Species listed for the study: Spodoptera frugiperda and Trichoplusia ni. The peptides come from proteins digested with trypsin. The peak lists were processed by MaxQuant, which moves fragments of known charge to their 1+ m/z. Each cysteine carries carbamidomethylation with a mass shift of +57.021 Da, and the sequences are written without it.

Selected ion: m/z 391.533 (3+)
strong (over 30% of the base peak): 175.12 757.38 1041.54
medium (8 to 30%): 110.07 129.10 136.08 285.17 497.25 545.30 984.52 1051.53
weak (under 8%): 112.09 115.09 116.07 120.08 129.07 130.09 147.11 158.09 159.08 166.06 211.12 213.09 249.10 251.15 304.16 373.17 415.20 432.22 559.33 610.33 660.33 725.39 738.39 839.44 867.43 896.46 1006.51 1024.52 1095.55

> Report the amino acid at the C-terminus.
Arginine, i.e. R.

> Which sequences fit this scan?
#1 MGARPDLQER, probability 0.99

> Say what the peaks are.
175.12: y1 | 304.16: y2 | 432.22: y3 | 545.30: y4 | 660.33: y5 | 757.38: y6 | 984.52: y8 | 1041.54: y9 | 158.09: y1-NH3 | 415.20: y3-NH3 | 896.46: y7-NH3 | 1024.52: y9-NH3 | 129.07: internal-GA | 213.09: internal-PD | 285.17: internal-GAR | 112.09: imm(R-NH3)

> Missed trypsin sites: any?
No site was missed.

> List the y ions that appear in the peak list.
y1, y2, y3, y4, y5, y6, y8 and y9.

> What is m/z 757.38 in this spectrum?
Identity of m/z 757.38: y6 - the last 6 residues (PDLQER), charge 1+.